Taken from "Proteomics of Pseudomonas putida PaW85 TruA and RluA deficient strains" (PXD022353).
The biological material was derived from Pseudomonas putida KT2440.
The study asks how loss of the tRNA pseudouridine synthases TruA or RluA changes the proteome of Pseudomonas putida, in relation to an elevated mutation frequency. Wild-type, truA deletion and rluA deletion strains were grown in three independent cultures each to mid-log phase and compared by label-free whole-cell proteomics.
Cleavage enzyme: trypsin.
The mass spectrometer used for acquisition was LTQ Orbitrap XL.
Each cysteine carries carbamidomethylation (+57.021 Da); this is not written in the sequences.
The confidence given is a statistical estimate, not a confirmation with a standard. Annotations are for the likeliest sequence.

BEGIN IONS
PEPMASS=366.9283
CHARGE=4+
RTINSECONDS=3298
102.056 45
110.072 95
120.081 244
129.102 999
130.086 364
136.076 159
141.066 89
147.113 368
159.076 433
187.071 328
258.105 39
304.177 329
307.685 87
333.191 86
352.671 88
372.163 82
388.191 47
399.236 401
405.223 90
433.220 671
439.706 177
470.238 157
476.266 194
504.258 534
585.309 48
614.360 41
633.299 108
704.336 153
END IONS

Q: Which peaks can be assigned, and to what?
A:
y1: 147.113
y4: 470.238
y5: 633.299
y6: 704.336
y6^2: 352.671
y7^2: 388.191
b2: 304.177
b3: 433.220
b4: 504.258
y1-H2O: 129.102
y1-NH3: 130.086
a3: 405.223
a4: 476.266
internal AD-CO: 159.076
internal AD: 187.071
imm E: 102.056
imm H: 110.072
imm F: 120.081
imm Y: 136.076

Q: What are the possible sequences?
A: RFEAADAAYHADK
ID confidence: very high, 99%

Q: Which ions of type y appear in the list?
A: y1, y4, y5, y6 and y7.

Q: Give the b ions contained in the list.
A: b2, b3 and b4.